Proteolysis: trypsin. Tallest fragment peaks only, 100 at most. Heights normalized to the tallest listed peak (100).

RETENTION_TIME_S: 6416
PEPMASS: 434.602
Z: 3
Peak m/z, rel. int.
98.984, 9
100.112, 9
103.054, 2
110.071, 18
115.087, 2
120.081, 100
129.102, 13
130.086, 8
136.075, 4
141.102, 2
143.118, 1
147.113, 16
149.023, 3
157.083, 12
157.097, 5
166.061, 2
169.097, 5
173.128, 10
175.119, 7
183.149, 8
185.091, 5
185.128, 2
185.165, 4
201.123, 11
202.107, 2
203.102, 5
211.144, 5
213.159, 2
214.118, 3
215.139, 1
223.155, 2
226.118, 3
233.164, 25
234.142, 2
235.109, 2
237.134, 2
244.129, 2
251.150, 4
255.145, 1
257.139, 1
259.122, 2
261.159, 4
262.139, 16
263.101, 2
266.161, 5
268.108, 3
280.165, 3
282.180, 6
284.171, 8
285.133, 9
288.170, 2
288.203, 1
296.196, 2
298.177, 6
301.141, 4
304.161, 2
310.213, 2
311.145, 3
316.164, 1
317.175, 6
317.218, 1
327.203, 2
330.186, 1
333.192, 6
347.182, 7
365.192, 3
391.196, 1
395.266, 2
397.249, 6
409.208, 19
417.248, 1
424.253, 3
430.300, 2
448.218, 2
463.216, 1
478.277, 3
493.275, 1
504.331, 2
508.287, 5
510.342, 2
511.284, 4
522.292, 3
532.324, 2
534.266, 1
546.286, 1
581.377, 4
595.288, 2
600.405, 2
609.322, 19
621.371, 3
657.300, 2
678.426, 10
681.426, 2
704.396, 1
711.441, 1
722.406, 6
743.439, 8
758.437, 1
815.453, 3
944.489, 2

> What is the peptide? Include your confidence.
SPIVNIPAILHK, confident

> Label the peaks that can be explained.
y1 (147.113); y2 (284.171); y4 (510.342); y5 (581.377); y6 (678.426); b2 (185.091); b3 (298.177); b4 (397.249); b5 (511.284); y1-18 (129.102); y1-17 (130.086); y2-18 (266.161); b3-18 (280.165); b5-18 (493.275); b7-17 (704.396); a2 (157.097); imm(H) (110.071)

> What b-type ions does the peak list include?
b2, b3, b4 and b5.

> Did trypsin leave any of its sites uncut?
None.

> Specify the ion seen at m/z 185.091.
What appears at m/z 185.091 is b2, namely the first 2 residues (SP), charge 1+.

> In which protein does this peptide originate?
acid phosphatase (G4VLJ3), residues 59 to 70.